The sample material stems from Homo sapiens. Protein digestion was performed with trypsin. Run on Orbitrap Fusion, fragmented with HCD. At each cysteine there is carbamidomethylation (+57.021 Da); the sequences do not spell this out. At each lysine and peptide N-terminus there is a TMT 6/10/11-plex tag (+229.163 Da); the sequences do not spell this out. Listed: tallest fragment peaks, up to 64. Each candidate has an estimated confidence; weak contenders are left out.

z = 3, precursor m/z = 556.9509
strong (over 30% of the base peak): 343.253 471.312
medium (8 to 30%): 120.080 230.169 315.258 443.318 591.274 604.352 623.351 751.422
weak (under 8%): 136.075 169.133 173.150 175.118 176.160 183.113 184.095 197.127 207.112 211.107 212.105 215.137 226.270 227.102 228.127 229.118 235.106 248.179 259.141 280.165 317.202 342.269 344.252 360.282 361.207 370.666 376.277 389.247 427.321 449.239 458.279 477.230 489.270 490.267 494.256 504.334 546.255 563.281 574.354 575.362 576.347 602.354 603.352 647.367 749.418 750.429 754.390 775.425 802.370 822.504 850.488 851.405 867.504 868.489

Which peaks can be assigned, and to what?
ion	m/z
Imm-F	120.080
y1	175.118
whole tag	230.169
y2-NH3	259.141
b1	317.202
y3	389.247
a2	449.239
b2	477.230
a3	563.281
b3	591.274
y5	623.351
y6	754.390
b5	802.370

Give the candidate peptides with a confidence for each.
SCNPNLMSFITR [0.99]

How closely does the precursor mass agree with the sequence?
The theoretical value, m/z 556.9515, yields a relative error of -1.1 ppm.

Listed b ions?
b1, b2, b3 and b5.

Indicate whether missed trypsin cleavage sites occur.
Missed cleavages: none.